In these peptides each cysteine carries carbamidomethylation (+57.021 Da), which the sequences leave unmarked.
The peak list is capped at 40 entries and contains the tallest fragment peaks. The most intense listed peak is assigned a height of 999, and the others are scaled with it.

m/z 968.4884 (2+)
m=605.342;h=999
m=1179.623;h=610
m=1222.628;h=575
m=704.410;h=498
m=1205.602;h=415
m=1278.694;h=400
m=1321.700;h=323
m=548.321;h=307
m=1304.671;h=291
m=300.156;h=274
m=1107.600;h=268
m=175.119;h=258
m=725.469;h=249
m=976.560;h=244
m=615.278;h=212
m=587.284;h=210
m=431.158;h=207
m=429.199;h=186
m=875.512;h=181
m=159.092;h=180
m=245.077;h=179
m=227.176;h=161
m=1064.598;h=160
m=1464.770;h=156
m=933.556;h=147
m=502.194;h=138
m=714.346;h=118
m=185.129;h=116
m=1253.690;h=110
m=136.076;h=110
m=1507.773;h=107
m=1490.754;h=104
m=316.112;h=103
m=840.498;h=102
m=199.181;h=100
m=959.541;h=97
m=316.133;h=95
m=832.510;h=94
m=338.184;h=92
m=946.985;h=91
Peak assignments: 175.119 [y(1) +R], 338.184 [y(2) +Y], 548.321 [y(4) +PL], 605.342 [y(5) +G], 704.410 [y(6) +V], 875.512 [y(7) +K(+43.01)], 976.560 [y(8) +T], 1107.600 [y(9) +M], 1222.628 [y(10) +D], 1321.700 [y(11) +V], 1507.773 [y(12) +W], 185.129 [b(2) +LA], 300.156 [b(3) +D], 429.199 [b(4) +E], 615.278 [b(5) +W], 714.346 [b(6) +V], 959.541 [y(8)-NH3], 1205.602 [y(10)-NH3], 1304.671 [y(11)-NH3], 1490.754 [y(12)-NH3], 587.284 [a(5)], 245.077 [int. DE], 316.112 [int. ADE], 316.133 [int. EW], 431.158 [int. DEW], 502.194 [int. ADEW], 136.076 [immonium Y], 159.092 [immonium W]
Shortlist:
#1 LADEWVDMTK(+43.01)VGPLYR (prob. 90%)
Mass error: +3.2 ppm; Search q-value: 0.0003; Precursor neutral mass: 1934.962 Da; Order taken from the database: L1-A2, P13-L14

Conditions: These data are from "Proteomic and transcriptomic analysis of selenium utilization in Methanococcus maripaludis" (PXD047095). Species sampled: Methanococcus maripaludis. The study asks which genes and proteins of the methanogenic archaeon Methanococcus maripaludis respond to selenium supply. Five replicate cultures grown with selenite (culture 0) were serially passaged eight times in selenium-free medium (cultures 1 to 8), and the proteome and transcriptome of selenium-adequate and selenium-depleted cells were compared. Selenium sources and putative transporter mutants were further tested with a reporter strain. Conditions of this sample: strain: JJ (DSM 2067); genome: CP026606; material: cells; medium: McSe medium. Proteolysis: trypsin. Fragmentation by HCD; spectra measured on Q Exactive.